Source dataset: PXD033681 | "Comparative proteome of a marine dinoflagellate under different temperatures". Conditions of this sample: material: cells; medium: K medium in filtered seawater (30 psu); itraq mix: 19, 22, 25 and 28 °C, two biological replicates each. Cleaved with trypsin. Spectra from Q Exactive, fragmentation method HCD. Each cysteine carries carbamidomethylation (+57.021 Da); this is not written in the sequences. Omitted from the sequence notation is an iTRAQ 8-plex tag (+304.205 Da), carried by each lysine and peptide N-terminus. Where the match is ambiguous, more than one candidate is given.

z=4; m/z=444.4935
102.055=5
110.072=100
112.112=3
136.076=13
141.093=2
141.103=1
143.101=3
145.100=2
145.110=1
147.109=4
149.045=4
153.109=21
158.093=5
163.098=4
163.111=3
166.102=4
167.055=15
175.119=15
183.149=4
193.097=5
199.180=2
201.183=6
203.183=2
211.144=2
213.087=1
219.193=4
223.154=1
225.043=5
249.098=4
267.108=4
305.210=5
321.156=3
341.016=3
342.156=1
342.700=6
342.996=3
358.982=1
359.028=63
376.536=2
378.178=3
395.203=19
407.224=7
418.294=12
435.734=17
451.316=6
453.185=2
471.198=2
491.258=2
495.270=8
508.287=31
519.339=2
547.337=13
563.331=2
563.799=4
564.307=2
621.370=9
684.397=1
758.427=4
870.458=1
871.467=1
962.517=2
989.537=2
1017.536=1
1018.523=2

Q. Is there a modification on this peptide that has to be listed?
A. No modification to report.

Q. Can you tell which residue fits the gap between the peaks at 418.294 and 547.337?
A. For a gap of 129.043, the match is glutamate (E), with residue mass 129.043.

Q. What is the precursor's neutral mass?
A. 1773.945 Da, the result of (m/z minus 1.00728) times 4.

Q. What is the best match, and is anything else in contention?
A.
1) LEHEGFHILGYR | secure, 99%

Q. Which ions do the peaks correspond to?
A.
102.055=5 E immonium
110.072=100 H immonium
112.112=3 ?
136.076=13 Y immonium
141.093=2 ?
141.103=1 ?
143.101=3 ?
145.100=2 ?
145.110=1 ?
147.109=4 ?
149.045=4 ?
153.109=21 ?
158.093=5 y1-NH3
163.098=4 ?
163.111=3 ?
166.102=4 ?
167.055=15 ?
175.119=15 y1
183.149=4 ?
193.097=5 ?
199.180=2 ?
201.183=6 ?
203.183=2 ?
211.144=2 ?
213.087=1 ?
219.193=4 ?
223.154=1 ?
225.043=5 ?
249.098=4 internal EH-H2O
267.108=4 internal EH
305.210=5 cleaved tag
321.156=3 y2-NH3
341.016=3 ?
342.156=1 internal GFH
342.700=6 b3++
342.996=3 ?
358.982=1 ?
359.028=63 ?
376.536=2 ?
378.178=3 y3-NH3
395.203=19 y3
407.224=7 b4++
418.294=12 b1
435.734=17 b5++
451.316=6 ?
453.185=2 ?
471.198=2 internal HEGF
491.258=2 y4-NH3
495.270=8 ?
508.287=31 y4
519.339=2 a2
547.337=13 b2
563.331=2 ?
563.799=4 ?
564.307=2 ?
621.370=9 y5
684.397=1 b3
758.427=4 y6
870.458=1 b5
871.467=1 b5 isotope
962.517=2 y8
989.537=2 a6
1017.536=1 b6
1018.523=2 ?

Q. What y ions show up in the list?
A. y1, y3, y4, y5, y6 and y8.

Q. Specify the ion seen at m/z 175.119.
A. Identity of m/z 175.119: y1 - the last residue (R), charge 1+.

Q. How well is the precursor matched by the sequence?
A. The calculated m/z is 444.4940, so the error is -1.1 ppm.

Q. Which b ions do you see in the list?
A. b1, b2, b3, b4, b5 and b6.